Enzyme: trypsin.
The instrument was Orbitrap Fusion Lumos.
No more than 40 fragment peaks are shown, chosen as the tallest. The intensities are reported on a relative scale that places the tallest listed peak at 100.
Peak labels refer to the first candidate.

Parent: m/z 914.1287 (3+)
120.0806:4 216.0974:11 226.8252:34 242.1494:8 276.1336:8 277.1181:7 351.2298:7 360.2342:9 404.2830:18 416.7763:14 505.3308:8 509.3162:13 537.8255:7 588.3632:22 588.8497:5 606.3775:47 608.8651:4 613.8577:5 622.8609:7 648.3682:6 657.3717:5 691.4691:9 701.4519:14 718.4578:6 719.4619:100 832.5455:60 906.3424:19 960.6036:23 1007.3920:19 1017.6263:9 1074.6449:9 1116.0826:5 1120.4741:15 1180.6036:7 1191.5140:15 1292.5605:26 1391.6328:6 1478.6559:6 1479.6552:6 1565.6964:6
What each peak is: 906.3424 -> y8 | 1007.3920 -> y9 +T | 1120.4741 -> y10 +L | 1191.5140 -> y11 +A | 1292.5605 -> y12 +T | 1391.6328 -> y13 +V | 1478.6559 -> y14 +S | 1565.6964 -> y15 +S | 404.2830 -> b1 +(tmtpro)-V | 505.3308 -> b2 +T | 606.3775 -> b3 +T | 719.4619 -> b4 +I | 832.5455 -> b5 +I | 960.6036 -> b6 +Q | 1017.6263 -> b7 +G | 1074.6449 -> b8 +G | 276.1336 -> y2-H2O | 277.1181 -> y2-NH3 | 588.3632 -> b3-H2O | 701.4519 -> b4-H2O | 691.4691 -> a4 | 216.0974 -> int SQ | 242.1494 -> int IQ | 120.0806 -> imm F | 1479.6552 -> y14 M+1
Putative peptide: (tmtpro)-VTTIIQGGTSSVTALTGSTEESQF with a sodium ion in place of a proton (+21.982 Da); the site is not settled
How sure: 90%
Neutral mass: 2739.364 Da